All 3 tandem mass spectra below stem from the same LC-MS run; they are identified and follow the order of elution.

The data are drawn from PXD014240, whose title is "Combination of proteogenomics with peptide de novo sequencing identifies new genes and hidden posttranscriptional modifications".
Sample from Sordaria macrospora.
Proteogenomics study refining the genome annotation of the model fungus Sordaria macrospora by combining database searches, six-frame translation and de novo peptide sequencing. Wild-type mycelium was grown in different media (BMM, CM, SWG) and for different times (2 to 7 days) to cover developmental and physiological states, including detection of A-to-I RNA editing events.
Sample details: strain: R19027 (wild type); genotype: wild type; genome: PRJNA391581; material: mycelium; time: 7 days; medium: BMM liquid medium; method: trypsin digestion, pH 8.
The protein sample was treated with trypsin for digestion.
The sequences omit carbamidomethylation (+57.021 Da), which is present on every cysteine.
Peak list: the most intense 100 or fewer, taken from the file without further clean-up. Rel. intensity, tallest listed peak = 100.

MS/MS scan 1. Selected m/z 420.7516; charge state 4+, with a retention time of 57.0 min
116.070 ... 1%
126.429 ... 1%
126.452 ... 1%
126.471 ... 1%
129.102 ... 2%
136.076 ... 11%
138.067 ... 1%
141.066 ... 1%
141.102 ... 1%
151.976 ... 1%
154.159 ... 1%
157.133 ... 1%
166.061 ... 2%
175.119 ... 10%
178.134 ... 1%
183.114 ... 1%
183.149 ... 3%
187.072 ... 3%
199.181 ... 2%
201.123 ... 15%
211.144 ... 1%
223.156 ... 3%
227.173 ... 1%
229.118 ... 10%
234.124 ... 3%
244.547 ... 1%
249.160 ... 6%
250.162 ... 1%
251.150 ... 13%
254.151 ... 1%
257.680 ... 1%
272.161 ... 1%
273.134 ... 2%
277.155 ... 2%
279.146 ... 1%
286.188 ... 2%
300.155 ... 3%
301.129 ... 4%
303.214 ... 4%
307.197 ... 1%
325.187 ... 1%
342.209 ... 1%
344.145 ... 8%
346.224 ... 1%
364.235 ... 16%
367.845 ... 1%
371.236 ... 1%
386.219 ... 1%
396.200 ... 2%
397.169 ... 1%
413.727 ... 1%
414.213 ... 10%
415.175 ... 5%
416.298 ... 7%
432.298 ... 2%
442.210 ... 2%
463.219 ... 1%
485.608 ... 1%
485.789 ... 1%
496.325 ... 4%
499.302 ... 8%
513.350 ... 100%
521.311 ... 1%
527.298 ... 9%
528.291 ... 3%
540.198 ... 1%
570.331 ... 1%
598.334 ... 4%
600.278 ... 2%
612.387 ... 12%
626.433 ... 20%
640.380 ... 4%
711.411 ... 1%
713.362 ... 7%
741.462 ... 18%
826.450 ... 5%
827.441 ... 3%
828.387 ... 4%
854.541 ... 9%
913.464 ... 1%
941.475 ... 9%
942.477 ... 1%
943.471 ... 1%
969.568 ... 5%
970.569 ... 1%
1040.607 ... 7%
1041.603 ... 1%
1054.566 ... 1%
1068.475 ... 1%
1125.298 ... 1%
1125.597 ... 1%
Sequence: ILHYIADLDIPIKR, 95%
Calculated mass: 1678.9770 Da | Taxon: Sordaria macrospora
Fragment annotation:
Y immonium 136.076
y1+ 175.119
internal-IP-CO 183.149
internal-AD 187.072
a2+ 199.181
internal-DL-CO 201.123
internal-IP 211.144
internal-LH-CO 223.156
b2+ 227.173
internal-DL 229.118
internal-YI-CO 249.160
internal-YI-CO M+1 250.162
internal-LH 251.150
internal-HY-CO 273.134
internal-YI 277.155
y2-NH3+ 286.188
internal-IAD 300.155
internal-HY 301.129
y2+ 303.214
internal-DLD 344.145
b3-H2O+ 346.224
b3+ 364.235
y6++ 371.236
b7++ 413.727
internal-LHY 414.213
y3+ 416.298
internal-YIAD 463.219
y4-NH3+ 496.325
a4+ 499.302
y4+ 513.350
b4+ 527.298
a5+ 612.387
y5+ 626.433
b5+ 640.380
b6+ 711.411
y6+ 741.462
b7+ 826.450
y7+ 854.541
y8+ 969.568
y8+ M+1 970.569
y9+ 1040.607
y9+ M+1 1041.603
b9+ 1054.566

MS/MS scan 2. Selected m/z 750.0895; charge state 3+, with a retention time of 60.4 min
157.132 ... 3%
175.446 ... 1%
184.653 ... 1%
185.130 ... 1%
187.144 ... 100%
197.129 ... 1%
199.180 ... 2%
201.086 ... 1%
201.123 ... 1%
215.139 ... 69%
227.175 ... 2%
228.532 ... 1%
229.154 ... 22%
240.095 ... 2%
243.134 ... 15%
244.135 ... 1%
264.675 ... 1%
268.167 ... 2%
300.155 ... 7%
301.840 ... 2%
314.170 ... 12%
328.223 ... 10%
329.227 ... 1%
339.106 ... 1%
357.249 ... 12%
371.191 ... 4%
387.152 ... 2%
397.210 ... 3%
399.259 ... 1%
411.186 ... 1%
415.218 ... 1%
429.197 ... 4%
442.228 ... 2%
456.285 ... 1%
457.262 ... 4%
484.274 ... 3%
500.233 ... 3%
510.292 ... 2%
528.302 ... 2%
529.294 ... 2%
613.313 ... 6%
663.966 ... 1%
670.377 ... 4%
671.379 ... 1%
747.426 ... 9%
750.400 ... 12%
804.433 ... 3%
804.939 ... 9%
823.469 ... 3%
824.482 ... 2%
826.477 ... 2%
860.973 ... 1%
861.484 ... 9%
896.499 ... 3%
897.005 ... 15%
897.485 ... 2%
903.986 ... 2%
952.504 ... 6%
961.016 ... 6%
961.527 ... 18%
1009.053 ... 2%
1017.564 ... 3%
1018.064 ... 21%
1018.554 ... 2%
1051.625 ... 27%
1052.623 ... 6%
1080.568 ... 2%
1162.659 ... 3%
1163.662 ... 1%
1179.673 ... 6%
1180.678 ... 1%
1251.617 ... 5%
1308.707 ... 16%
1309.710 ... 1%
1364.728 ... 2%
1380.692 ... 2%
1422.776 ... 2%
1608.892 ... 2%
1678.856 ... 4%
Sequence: TLLEAIDAIEQPKRPTDKPL, 99%
Calculated mass: 2247.2474 Da | Taxon: Sordaria macrospora
Fragment annotation:
internal-AI-CO 157.132
internal-AI 185.130
a2+ 187.144
b2-H2O+ 197.129
internal-LL-CO 199.180
internal-EA 201.086
b2+ 215.139
internal-LL 227.175
y2+ 229.154
internal-LE 243.134
internal-LE M+1 244.135
internal-AID 300.155
internal-LEA 314.170
b3+ 328.223
b3+ M+1 329.227
y3+ 357.249
internal-IEQ 371.191
internal-EAID 429.197
internal-AIEQ 442.228
b4+ 457.262
b5-H2O+ 510.292
b5+ 528.302
y6+ 670.377
y6+ M+1 671.379
y14++ 804.433
y7+ 826.477
y15++ 860.973
y16++ 896.499
y17-NH3++ 952.504
y17++ 961.016
y18-NH3++ 1009.053
y18++ 1017.564
y9+ 1051.625
y9+ M+1 1052.623
y10-NH3+ 1162.659
y10-NH3+ M+1 1163.662
y10+ 1179.673
y10+ M+1 1180.678
y11+ 1308.707
y11+ M+1 1309.710
b13+ 1422.776

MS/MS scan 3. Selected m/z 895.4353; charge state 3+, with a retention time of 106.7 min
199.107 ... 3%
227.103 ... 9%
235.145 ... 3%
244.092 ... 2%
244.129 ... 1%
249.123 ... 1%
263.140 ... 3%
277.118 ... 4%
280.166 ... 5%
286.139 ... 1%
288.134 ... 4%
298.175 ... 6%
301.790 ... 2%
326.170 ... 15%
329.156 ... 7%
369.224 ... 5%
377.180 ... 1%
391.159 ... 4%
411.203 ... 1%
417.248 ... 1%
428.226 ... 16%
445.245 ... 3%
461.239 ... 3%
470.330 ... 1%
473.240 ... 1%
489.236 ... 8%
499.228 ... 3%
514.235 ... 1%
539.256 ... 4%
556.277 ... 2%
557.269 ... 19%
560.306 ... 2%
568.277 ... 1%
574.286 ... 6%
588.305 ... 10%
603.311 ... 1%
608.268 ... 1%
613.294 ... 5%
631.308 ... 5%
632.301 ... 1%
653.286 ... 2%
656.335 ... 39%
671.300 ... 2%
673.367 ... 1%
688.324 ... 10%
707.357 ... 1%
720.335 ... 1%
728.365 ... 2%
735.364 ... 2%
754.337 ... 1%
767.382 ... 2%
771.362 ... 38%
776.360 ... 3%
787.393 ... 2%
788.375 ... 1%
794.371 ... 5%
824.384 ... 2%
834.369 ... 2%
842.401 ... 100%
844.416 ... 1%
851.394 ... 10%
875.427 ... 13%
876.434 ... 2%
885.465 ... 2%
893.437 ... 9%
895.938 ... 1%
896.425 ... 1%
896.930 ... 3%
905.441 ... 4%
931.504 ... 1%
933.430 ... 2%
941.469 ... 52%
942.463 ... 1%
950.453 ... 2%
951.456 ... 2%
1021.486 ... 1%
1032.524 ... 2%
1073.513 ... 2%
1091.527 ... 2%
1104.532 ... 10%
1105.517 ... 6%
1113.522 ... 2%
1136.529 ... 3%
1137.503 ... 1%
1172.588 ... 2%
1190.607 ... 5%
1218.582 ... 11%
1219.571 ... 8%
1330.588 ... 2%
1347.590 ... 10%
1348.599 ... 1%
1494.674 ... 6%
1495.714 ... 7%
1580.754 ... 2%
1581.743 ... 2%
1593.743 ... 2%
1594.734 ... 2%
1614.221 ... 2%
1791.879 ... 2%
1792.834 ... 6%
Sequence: GTFPEVYVPTVFENYVADVEVD(-h2o)GR, 85%
Calculated mass: 2683.2806 Da | Taxon: Sordaria macrospora
Fragment annotation:
internal-PT 199.107
internal-PE 227.103
internal-VY-CO 235.145
internal-EN 244.092
internal-TF 249.123
internal-VY 263.140
internal-FE 277.118
internal-VPT-H2O 280.166
internal-VAD 286.139
b3-H2O+ 288.134
internal-VPT 298.175
internal-PEV 326.170
y3+ 329.156
y7-H2O++ 377.180
internal-FEN 391.159
y4-NH3+ 411.203
y4+ 428.226
internal-PTVF 445.245
internal-YVPT 461.239
internal-FPEV 473.240
internal-PEVY 489.236
b5-H2O+ 514.235
y5-H2O+ 539.256
y5+ 557.269
internal-PTVFE 574.286
internal-PEVYV 588.305
a6+ 603.311
b6-H2O+ 613.294
b6+ 631.308
y6+ 656.335
y7-NH3+ 754.337
y7+ 771.362
b7-H2O+ 776.360
y14-H2O++ 788.375
b7+ 794.371
y8-H2O+ 824.384
y8+ 842.401
b8-H2O+ 875.427
b8-H2O+ M+1 876.434
b8+ 893.437
y9+ 941.469
b10-H2O+ 1073.513
b10+ 1091.527
y10+ 1104.532
b11-H2O+ 1172.588
b11+ 1190.607
y11+ 1218.582
y12-NH3+ 1330.588
y13+ 1494.674
b14+ 1580.754
y14+ 1593.743
y14+ M+1 1594.734
y16+ 1791.879